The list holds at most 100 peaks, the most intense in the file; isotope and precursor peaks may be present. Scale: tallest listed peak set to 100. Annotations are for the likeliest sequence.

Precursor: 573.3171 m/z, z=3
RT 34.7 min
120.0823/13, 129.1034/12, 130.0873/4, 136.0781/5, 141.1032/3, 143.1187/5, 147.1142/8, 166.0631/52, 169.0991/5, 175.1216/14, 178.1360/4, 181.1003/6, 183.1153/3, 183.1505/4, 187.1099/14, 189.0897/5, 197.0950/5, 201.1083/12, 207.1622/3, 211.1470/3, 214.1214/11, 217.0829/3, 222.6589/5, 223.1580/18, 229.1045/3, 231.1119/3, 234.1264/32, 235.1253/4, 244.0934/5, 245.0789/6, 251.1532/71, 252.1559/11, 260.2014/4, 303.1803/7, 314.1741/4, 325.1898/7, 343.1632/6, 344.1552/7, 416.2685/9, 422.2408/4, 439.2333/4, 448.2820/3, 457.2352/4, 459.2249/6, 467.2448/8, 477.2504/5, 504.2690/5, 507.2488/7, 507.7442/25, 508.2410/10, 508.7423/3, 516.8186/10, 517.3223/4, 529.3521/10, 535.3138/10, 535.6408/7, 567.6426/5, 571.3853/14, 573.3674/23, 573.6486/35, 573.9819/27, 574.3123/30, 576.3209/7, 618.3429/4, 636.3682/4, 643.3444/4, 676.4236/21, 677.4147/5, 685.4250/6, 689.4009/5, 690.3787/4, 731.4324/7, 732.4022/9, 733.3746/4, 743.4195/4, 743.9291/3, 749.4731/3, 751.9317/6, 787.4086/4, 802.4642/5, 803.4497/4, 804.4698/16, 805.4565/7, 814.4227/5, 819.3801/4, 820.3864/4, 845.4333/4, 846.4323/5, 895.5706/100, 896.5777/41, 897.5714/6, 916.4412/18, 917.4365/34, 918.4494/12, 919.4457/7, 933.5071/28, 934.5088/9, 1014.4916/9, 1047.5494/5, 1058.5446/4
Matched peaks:
y1 +R: 175.12
y9: 787.41
y10 +E: 916.44
b4: 618.34
b5 +A: 689.40
b6 +I: 802.46
b11²⁺: 643.34
prec-NH3³⁺: 567.64
Imm-F: 120.08
Hits:
- RFKWAIELSGPGGGSR (very likely, 90%)
PTMs: none
Elemental formula: C77H120N24O21
Theoretical neutral mass: 1716.9060 Da
Mass error: +13.7 ppm
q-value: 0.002
Protein match: ER membrane protein complex subunit 4 (EMC4, Q5J8M3)
Location: 14-29
Protein's organism: Homo sapiens

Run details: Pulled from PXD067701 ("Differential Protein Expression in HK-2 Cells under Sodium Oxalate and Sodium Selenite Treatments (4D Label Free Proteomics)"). The sample analysed here came from Homo sapiens. Cleaved with trypsin. Data were collected with HCD fragmentation on Q Exactive.